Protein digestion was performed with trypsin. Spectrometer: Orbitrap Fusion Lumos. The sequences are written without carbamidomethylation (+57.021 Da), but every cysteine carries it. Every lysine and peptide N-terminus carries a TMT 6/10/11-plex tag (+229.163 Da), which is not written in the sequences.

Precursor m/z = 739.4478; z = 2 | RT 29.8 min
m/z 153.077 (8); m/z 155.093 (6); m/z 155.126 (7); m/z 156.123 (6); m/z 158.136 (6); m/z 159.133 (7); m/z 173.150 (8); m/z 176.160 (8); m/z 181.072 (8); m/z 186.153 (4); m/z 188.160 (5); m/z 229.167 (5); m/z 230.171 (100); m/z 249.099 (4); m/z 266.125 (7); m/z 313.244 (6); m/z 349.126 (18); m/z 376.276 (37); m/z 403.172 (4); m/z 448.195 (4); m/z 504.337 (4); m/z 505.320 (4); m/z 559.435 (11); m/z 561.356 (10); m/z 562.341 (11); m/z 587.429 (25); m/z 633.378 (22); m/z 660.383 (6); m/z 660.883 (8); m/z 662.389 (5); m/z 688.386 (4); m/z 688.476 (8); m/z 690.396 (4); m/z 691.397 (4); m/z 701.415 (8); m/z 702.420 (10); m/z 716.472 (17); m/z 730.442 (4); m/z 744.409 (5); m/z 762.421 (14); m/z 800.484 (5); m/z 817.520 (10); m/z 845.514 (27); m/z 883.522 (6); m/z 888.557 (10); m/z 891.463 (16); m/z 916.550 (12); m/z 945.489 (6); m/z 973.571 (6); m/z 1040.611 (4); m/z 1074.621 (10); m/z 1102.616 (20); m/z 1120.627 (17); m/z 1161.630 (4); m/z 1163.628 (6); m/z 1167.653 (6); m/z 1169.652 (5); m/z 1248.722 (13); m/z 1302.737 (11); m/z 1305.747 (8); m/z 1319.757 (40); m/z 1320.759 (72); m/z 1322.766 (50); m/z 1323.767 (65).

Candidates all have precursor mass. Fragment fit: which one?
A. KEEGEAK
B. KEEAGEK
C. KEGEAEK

Option B, KEEAGEK. b and y ion matches: 8 for A, 12 for B and 8 for C.

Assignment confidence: very high, 99%
Labelled peaks:
230.171,cleaved tag
376.276,y1
505.320,y2
559.435,a1
562.341,y3
587.429,b1
633.378,y4
688.476,a2
716.472,b2
730.442,precursor-H2O++
744.409,y5-H2O
762.421,y5
817.520,a3
845.514,b3
888.557,a4
891.463,y6
916.550,b4
973.571,b5
1074.621,a6
1102.616,b6